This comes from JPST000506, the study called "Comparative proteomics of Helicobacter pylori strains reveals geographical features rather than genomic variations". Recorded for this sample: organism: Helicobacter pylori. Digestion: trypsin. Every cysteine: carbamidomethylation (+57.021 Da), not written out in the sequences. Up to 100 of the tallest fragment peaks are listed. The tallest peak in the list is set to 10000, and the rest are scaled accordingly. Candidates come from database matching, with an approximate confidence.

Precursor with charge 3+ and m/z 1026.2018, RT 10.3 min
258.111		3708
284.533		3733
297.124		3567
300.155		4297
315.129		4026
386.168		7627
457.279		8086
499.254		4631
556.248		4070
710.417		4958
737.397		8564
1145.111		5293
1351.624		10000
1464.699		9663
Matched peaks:
* 737.397 = y6+
* 1351.624 = y11+
* 1464.699 = y12+ +L
* 300.155 = b3+ +ADI
* 499.254 = b6+ +AGA
Putative peptide: ADIAGAYQIINQQLLLNEFSHLTYANR, low